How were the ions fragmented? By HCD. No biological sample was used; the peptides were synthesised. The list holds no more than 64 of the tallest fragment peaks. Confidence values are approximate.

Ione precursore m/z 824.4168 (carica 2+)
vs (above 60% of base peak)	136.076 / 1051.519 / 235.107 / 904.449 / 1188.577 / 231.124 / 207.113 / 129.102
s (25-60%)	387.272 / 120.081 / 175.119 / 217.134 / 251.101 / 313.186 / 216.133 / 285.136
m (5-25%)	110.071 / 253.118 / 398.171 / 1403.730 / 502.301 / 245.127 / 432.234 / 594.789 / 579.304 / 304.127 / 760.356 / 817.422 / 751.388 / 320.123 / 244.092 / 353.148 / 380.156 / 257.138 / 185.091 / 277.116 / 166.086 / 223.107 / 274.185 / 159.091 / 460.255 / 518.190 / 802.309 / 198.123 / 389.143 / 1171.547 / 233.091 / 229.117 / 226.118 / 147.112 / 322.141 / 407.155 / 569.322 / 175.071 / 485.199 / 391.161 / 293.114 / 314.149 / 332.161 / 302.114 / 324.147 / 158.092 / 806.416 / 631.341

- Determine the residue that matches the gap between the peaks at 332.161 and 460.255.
  The peaks are 128.094 apart, matching lysine (K) with residue mass 128.095.

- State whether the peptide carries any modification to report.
  No, nothing to report.

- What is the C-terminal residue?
  Residue: arginine (R).

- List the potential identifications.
  FPSKHFSWEDIVR
Confidence: 0.99
Close rivals: none found

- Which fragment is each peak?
  175.119 (y(1)), 274.185 (y(2)), 387.272 (y(3)), 502.301 (y(4)), 631.341 (y(5)), 817.422 (y(6)), 904.449 (y(7)), 1051.519 (y(8)), 1188.577 (y(9)), 594.789 (y(9)++), 245.127 (b(2)), 332.161 (b(3)), 460.255 (b(4)), 158.092 (y(1)-NH3), 1171.547 (y(9)-NH3), 314.149 (b(3)-H2O), 579.304 (b(5)-H2O), 217.134 (a(2)), 185.091 (int(PS)), 198.123 (int(SK-H2O)), 207.113 (int(FS-CO)), 216.133 (int(SK)), 229.117 (int(DI)), 235.107 (int(FS)), 257.138 (int(HF-CO)), 285.136 (int(HF)), 313.186 (int(PSK)), 518.190 (int(SWED)), 110.071 (imm. H), 120.081 (imm. F), 159.091 (imm. W)

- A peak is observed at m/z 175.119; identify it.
  The peak at m/z 175.119 is y(1): the last residue (R), charge 1+.